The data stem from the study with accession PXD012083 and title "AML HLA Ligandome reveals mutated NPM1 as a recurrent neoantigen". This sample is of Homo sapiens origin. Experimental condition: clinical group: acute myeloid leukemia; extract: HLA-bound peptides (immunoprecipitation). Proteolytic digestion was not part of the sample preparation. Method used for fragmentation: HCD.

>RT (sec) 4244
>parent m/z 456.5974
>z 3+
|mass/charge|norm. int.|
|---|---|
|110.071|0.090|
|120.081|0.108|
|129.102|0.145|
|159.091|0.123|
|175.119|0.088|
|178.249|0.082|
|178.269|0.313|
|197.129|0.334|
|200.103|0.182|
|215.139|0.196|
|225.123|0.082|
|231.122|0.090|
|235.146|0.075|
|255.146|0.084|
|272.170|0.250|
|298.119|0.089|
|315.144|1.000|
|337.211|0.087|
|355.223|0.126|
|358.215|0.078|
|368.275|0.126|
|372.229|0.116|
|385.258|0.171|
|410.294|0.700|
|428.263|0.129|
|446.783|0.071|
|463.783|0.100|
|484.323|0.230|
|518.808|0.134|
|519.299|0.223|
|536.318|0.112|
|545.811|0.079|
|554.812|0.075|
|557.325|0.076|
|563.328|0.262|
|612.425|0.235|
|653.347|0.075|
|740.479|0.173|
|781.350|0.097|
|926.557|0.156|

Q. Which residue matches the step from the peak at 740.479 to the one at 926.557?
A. The gap equals 186.078 and corresponds to tryptophan (W), which has a residue mass of 186.079.

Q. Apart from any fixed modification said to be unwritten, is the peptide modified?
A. The answer is no.

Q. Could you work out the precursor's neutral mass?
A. Take the m/z, subtract 1.00728, multiply what remains by 3, and you get 1366.770 Da.

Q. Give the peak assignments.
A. 175.119 y1 +R | 272.170 y2 +P | 385.258 y3 +L | 484.323 y4 +V | 612.425 y5 +K | 740.479 y6 +Q | 926.557 y7 +W | 463.783 y7^2 | 563.328 y9^2 +AQ | 255.146 y2-NH3 | 519.299 y8-NH3^2 | 554.812 y9-NH3^2 | 225.123 b2-H2O | 215.139 a2 | 159.091 Imm-W

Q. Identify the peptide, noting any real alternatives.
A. {"ELAQWQKVLPR": "confident"}

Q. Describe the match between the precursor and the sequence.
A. Calculated m/z 456.5980 implies an error of -1.3 ppm.